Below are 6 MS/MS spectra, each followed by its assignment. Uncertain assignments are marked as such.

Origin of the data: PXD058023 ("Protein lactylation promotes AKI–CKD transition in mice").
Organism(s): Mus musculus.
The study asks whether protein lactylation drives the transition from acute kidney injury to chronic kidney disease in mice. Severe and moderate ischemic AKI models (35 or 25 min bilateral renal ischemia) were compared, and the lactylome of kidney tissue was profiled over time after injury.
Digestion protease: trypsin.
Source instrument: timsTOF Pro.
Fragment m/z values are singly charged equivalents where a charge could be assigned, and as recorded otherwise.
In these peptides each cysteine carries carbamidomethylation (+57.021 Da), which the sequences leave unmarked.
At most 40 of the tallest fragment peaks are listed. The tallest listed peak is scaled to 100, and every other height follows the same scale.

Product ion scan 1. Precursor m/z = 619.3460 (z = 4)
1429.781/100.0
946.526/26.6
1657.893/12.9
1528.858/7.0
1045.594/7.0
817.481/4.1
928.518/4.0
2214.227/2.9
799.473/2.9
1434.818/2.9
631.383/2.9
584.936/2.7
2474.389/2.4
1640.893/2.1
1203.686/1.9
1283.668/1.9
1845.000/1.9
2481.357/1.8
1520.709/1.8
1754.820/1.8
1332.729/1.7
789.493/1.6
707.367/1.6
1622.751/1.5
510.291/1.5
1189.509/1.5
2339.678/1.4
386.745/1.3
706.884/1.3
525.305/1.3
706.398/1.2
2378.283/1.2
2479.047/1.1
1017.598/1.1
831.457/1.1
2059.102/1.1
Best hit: FIGVK(hib)SVEVPEELQVHSHLLK [long shot, 35%]
Fragment matches: 1203.69 y10, 1332.73 y11, 1429.78 y12, 1528.86 y13, 510.29 y13^3, 1657.89 y14, 2214.23 y19, 631.38 b5, 817.48 b7, 946.53 b8, 1045.59 b9, 706.88 y12-17^2, 799.47 b7-18, 928.52 b8-18, 789.49 a7, 1017.60 a9

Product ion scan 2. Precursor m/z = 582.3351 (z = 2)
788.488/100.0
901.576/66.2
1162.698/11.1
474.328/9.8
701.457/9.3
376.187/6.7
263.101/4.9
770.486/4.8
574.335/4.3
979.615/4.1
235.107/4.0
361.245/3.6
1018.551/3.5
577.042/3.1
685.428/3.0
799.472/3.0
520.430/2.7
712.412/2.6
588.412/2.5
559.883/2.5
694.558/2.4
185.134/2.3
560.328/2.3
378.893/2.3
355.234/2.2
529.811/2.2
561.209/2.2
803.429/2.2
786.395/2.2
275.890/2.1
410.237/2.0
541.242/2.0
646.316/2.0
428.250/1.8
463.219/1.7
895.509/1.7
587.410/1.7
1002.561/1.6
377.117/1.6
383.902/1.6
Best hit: DFISNLLK(hib)K [very likely, 85%]; DFISNLLKK(hib) [long shot, 5%]
Theoretical neutral mass: 1162.6598 Da
Fragment matches, taking the likeliest candidate: 361.25 y2, 474.33 y3, 587.41 y4, 701.46 y5, 788.49 y6, 901.58 y7, 263.10 b2, 376.19 b3, 463.22 b4, 803.43 b7, 786.40 b7-17, 235.11 a2, 428.25 internal ISNL

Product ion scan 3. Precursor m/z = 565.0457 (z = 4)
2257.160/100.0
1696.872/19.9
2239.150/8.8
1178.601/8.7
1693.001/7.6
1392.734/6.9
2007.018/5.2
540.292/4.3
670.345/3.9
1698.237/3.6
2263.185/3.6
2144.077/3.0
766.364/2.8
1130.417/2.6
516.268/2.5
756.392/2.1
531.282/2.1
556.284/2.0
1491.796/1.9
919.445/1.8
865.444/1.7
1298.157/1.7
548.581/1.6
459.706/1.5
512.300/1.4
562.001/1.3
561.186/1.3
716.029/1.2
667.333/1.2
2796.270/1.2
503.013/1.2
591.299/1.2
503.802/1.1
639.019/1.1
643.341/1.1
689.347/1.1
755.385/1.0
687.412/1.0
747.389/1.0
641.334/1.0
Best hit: LHKEEEVK(hib)FLYNEHTVR [very likely, 90%]
Theoretical neutral mass: 2256.1539 Da
Fragment matches: 512.30 y4, 641.33 y5, 755.39 y6, 516.27 y8^2, 1178.60 y9, 1392.73 y10, 1491.80 y11, 2007.02 y15, 2144.08 y16, 766.36 b6, 865.44 b7, 540.29 b8^2, 531.28 b8-18^2, 2257.16 parent

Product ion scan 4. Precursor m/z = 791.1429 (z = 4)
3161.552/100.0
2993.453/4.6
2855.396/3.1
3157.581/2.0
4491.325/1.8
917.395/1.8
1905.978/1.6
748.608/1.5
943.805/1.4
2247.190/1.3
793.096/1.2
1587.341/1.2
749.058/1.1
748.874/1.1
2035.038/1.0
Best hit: VAHSFNCTPIEGMLSHQLK(hib)QHVIDGEK [long shot, 25%]; VAHSFNCTPIEGMLSHQLKQHVIDGEK(hib) [long shot, 5%]
Fragment matches, taking the likeliest candidate: 1905.98 y16, 2035.04 y17, 749.06 y19^3, 917.40 b8, 943.81 b24^3, 3161.55 parent

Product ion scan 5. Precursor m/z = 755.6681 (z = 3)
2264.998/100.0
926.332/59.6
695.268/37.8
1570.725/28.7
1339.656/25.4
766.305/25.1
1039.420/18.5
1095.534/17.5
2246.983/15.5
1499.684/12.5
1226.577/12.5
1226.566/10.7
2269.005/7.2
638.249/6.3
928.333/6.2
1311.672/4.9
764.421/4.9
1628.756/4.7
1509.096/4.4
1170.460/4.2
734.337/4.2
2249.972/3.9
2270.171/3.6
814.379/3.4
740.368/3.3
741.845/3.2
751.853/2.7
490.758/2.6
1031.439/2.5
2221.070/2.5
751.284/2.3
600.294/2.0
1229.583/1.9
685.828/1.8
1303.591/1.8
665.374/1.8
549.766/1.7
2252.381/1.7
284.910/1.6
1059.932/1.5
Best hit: AHIEK(hib)VTDDMLCAGDM(ox)DGGK [very likely, 90%]
Theoretical neutral mass: 2263.9759 Da
Fragment matches: 638.25 y6, 695.27 y7, 766.31 y8, 926.33 y9, 1039.42 y10, 1170.46 y11, 751.28 y14^2, 490.76 b8^2, 1095.53 b9, 1226.58 b10, 1339.66 b11, 1499.68 b12, 1570.73 b13, 814.38 b14^2, 1031.44 b18^2, 1059.93 b19^2, 1311.67 a11, 734.34 parent-64^3, 2265.00 parent

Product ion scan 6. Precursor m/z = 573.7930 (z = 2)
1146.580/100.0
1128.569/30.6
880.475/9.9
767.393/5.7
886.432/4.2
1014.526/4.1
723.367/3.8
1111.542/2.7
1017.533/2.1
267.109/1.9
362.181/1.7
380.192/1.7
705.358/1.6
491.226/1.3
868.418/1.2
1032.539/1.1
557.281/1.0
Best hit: EHIEK(hib)YKN [very likely, 90%]
Theoretical neutral mass: 1145.5717 Da
Fragment matches: 767.39 y5, 880.48 y6, 1017.53 y7, 267.11 b2, 380.19 b3, 723.37 b5, 886.43 b6, 1014.53 b7, 491.23 b4-18, 705.36 b5-18, 868.42 b6-18, 1146.58 parent